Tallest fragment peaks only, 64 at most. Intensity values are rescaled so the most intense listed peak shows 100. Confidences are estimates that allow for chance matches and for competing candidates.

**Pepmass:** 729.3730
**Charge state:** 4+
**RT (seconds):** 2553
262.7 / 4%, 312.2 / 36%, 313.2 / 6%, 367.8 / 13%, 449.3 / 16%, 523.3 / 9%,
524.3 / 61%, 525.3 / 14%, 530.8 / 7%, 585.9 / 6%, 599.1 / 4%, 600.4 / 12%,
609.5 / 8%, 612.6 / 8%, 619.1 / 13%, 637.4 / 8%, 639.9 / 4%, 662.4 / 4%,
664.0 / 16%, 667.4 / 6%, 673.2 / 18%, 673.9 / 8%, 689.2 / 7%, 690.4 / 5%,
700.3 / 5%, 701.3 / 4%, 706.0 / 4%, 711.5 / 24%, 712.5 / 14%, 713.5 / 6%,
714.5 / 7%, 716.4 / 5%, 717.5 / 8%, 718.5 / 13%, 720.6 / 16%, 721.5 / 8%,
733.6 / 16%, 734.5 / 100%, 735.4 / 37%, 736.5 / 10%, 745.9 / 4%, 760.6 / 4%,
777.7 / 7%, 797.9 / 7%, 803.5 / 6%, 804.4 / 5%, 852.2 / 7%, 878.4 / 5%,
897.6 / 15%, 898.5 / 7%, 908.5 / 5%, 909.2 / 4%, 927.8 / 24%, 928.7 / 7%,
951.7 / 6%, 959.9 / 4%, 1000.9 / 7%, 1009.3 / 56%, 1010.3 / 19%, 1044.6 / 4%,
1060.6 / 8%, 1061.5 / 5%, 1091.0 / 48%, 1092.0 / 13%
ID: DRFVTALKEEHQVGSGVYYPIPN[+0.9840]HR via the M+1 peak, 0.65; or DRFVTALKEEHQ[+0.9840]VGSGVYYPIPN[+0.9840]HR, 0.20
Peak labels (first sequence): 312.2 -> y2 | 367.8 -> y6(2+) | 449.3 -> y7(2+) | 524.3 -> y4 | 525.3 -> y4+i | 637.4 -> y5 | 664.0 -> b11(2+) | 673.2 -> b18(3+) or b6-NH3 | 716.4 -> y6-H2O | 717.5 -> y6-NH3 | 734.5 -> y6 | 735.4 -> y6+i | 777.7 -> b13(2+) | 803.5 -> b7 | 897.6 -> y7 | 898.5 -> y7+i | 927.8 -> y16(2+) or b17(2+) | 1009.3 -> b18(2+) | 1091.0 -> b19(2+)

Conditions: Organism(s): Cutibacterium granulosum DSM 20700. For digestion, trypsin was used. Fragmentation by CID; spectra measured on Orbitrap Fusion Lumos. Low-resolution MS/MS; allow 0.5 m/z on fragment masses.